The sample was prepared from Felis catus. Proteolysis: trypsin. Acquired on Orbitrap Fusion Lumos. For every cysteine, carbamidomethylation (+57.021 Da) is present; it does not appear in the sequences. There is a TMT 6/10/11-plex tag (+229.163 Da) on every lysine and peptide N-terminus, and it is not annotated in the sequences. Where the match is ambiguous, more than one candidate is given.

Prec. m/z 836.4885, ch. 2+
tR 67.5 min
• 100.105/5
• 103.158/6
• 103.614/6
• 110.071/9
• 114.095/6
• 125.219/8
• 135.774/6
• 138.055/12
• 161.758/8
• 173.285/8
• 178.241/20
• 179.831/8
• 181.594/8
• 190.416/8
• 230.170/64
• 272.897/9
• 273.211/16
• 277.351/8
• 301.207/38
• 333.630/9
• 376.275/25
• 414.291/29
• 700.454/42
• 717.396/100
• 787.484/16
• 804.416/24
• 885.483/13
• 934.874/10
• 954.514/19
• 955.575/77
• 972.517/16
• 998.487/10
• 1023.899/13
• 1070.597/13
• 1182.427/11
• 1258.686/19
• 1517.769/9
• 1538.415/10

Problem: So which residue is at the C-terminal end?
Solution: Lysine [K].

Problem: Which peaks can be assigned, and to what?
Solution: y1 +K at 376.275, y4 +PNL at 700.454, y5 +S at 787.484, y7 +PA at 955.575, y8 +D at 1070.597, y10 +ST at 1258.686, b1 +A at 301.207, b2 +L at 414.291, b5 +STD at 717.396, b7 +PA at 885.483, b8 +S at 972.517, b8-H2O at 954.514, a1 at 273.211, whole tag at 230.170

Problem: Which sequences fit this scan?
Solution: ALSTDPASPNLK
Estimated confidence: 99%